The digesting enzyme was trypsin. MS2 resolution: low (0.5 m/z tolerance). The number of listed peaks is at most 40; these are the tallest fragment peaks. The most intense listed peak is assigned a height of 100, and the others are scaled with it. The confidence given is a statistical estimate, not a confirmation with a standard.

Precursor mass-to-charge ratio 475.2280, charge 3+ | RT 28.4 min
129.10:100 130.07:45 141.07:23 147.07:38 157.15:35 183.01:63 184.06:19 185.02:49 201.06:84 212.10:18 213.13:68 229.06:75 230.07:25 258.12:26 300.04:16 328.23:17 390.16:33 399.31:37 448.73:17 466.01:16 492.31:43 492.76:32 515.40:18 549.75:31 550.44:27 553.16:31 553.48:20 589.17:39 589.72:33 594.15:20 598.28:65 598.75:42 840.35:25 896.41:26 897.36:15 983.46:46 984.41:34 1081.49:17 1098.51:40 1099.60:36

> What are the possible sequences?
IDPDSGGTKYNEK
Reliability: confident

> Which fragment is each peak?
ion	m/z
y1-18	129.10
y1	147.07
a2	201.06
b2-17 or b4-18^2+	212.10
b2	229.06
y2-18	258.12
y3	390.16
y11^3+	399.31
y8^2+	448.73
y9^2+	492.31
y10^2+	549.75
y4	553.16
y11^2+	598.28
y8	896.41
y8 isotope	897.36
y9	983.46
y9 isotope	984.41
y10-17	1081.49
y10	1098.51
y10 isotope	1099.60

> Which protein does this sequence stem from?
Immunoglobulin heavy chain variable region (IGHVDJ, A2KTK0), residues 44 to 56.